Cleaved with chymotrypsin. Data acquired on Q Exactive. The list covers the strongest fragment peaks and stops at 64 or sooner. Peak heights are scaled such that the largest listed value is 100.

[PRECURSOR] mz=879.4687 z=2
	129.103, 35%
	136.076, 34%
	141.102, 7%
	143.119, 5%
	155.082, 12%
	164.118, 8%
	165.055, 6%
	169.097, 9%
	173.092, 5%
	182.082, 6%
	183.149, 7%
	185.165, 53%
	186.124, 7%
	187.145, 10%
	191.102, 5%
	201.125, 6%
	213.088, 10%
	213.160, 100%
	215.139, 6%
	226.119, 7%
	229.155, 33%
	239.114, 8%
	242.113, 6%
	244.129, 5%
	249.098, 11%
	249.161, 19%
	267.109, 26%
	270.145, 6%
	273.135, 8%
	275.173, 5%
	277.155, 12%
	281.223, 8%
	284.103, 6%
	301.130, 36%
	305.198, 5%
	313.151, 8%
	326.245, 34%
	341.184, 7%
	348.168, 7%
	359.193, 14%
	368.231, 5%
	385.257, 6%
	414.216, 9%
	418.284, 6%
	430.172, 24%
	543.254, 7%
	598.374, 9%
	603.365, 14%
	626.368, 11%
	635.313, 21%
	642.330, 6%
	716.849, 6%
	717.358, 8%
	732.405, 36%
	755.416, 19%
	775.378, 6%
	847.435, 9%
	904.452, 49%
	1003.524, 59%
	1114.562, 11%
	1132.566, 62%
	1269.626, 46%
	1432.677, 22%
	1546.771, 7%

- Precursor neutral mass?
  Applying (m/z − 1.00728) × 2 yields 1756.923 Da.

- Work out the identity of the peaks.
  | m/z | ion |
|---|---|
| 229.155 | y2 |
| 385.257 | y3 |
| 603.365 | y5 |
| 732.405 | y6 |
| 847.435 | y7 |
| 904.452 | y8 |
| 1003.524 | y9 |
| 1132.566 | y10 |
| 1269.626 | y11 |
| 635.313 | y11(2+) |
| 1432.677 | y12 |
| 716.849 | y12(2+) |
| 213.160 | b2 |
| 326.245 | b3 |
| 626.368 | b5 |
| 755.416 | b6 |
| 368.231 | y3-NH3 |
| 1114.562 | y10-H2O |
| 185.165 | a2 |
| 598.374 | a5 |
| 239.114 | int HE-CO |
| 249.098 | int HE-H2O |
| 249.161 | int IY-CO |
| 267.109 | int HE |
| 273.135 | int YH-CO |
| 277.155 | int IY |
| 301.130 | int YH |
| 414.216 | int IYH |
| 430.172 | int YHE |
| 543.254 | int IYHE |
| 136.076 | immonium Y |

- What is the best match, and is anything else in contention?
  1. VLIYHEVGDEAFRPL (prob. 99%)

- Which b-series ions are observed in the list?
  b2, b3, b5 and b6.